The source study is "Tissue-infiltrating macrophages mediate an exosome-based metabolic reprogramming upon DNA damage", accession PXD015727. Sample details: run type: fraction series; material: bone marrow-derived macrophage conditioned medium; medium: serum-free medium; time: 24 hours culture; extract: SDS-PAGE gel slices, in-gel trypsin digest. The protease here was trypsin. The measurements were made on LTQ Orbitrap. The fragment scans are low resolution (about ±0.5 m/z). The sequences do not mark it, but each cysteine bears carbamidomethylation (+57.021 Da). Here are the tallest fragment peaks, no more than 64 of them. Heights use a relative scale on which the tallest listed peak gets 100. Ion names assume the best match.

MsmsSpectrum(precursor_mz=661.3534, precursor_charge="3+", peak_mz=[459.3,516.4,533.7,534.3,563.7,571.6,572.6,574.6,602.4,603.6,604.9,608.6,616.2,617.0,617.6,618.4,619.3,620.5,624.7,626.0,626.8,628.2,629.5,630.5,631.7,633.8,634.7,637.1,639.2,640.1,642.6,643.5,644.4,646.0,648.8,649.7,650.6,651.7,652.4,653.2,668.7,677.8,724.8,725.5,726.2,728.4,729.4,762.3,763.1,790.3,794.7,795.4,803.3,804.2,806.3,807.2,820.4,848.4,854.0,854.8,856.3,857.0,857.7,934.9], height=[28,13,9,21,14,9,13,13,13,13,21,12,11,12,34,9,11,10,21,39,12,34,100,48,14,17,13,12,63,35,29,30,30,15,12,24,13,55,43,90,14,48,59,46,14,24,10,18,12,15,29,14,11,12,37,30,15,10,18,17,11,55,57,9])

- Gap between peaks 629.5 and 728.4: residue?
  The distance between the peaks is 98.9, which fits the residue mass of valine (V), 99.1.

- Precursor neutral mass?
  The neutral mass is 1981.038 Da, from (m/z − 1.00728) × 3.

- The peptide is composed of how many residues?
  18 residues long.

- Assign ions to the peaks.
  y4 (459.3), b5 (534.3), b11(2+) (628.2), y6 (629.5), y6 isotope (630.5), b12(2+) (677.8), y13(2+) (724.8), y7 (728.4), y7 isotope (729.4), y14(2+) (806.3), y15(2+) (857.0), y17(2+) (934.9)

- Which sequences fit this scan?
  LGVTYPKGM[Oxidation]YQVGLPSQK [secure, 99%]

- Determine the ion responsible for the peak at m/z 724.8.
  m/z 724.8 is assigned as y13(2+), that is, the last 13 residues (PKGMYQVGLPSQK), charge 2+.

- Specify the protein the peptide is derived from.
  UDP-N-acetylhexosamine pyrophosphorylase-like protein 1 (Uap1l1, Q3TW96), residues 119 to 136.